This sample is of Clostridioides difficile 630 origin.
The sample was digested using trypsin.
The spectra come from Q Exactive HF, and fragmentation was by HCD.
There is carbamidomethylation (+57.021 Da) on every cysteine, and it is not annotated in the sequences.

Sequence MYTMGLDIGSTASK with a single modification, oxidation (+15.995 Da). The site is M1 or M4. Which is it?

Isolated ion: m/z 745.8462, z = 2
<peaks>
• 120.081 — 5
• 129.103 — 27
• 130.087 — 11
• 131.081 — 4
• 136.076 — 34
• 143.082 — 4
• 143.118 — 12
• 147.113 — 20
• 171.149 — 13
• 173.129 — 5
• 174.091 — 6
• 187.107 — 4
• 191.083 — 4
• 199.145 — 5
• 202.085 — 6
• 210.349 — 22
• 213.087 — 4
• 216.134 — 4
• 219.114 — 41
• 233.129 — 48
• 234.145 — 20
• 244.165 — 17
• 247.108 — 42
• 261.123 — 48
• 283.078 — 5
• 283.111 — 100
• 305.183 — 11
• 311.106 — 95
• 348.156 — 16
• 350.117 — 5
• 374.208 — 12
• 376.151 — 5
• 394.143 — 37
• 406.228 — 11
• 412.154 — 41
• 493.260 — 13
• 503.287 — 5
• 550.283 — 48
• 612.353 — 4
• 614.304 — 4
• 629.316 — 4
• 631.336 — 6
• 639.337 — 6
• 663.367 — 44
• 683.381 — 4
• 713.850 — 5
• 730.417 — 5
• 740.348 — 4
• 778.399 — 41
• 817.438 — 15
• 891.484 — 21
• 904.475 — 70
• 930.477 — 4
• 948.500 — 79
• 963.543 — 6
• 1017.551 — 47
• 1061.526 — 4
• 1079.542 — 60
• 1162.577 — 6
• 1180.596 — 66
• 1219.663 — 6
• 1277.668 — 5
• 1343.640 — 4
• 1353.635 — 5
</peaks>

When tested against b2 at 311.106, y11 at 1079.542 and y12 at 1180.596, the placement at M1 holds and the placement at M4 does not. Site: M1. Peptide: M[Oxidation]YTMGLDIGSTASK.

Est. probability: 0.99
Marked peaks: 129.103: y1-H2O, 130.087: y1-NH3, 136.076: imm Y, 147.113: y1, 216.134: y2-H2O, 234.145: y2, 247.108: b2-CH4SO, 283.111: a2, 305.183: y3, 311.106: b2, 348.156: b3-CH4SO, 394.143: b3-H2O, 406.228: y4, 412.154: b3, 493.260: y5, 550.283: y6, 663.367: y7, 713.850: p-CH4SO^2, 778.399: y8, 891.484: y9, 948.500: y10, 1061.526: y11-H2O, 1079.542: y11, 1162.577: y12-H2O, 1180.596: y12
Looks chimeric with: VDPYISSVQNLEK (2+), giving 503.287: y4, 817.438: y7, 904.475: y8, 1277.668: y11